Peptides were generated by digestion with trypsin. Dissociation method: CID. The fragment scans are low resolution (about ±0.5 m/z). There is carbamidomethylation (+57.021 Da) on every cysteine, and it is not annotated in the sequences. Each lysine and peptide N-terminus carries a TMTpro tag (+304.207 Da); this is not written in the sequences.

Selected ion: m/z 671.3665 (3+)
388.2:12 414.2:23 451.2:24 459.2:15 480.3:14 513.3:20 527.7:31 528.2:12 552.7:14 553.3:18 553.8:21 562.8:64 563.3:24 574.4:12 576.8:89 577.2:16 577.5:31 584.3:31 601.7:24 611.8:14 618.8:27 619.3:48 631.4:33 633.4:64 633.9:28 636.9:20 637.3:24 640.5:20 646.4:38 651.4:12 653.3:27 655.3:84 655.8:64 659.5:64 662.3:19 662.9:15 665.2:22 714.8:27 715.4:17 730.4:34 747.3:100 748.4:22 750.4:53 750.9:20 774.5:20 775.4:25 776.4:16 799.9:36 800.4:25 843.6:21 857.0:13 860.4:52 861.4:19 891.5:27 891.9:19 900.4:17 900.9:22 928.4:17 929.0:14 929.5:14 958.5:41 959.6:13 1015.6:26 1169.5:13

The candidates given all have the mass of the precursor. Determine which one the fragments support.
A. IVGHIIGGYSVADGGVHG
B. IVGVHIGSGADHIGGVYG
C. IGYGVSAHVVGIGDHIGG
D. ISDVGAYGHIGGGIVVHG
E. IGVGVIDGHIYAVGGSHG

E - IGVGVIDGHIYAVGGSHG. Number of matched b and y ions: 5 for A, 5 for B, 1 for C, 4 for D and 20 for E.

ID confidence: 0.99
Peaks accounted for:
- y5, 414.2
- y6, 513.3
- y11^2, 527.7
- b3, 574.4
- b9^2, 576.8
- y7, 584.3
- b4, 631.4
- b10^2, 633.4
- b17^3, 646.4
- b11^2, 714.8
- b5, 730.4
- y8, 747.3
- y8 isotope, 748.4
- b12^2, 750.4
- b13^2, 799.9
- b6, 843.6
- b15^2, 857.0
- y9, 860.4
- y9 isotope, 861.4
- b16-H2O^2, 891.5
- b16^2, 900.9
- b7, 958.5
- b7 isotope, 959.6
- b8, 1015.6
- y12, 1169.5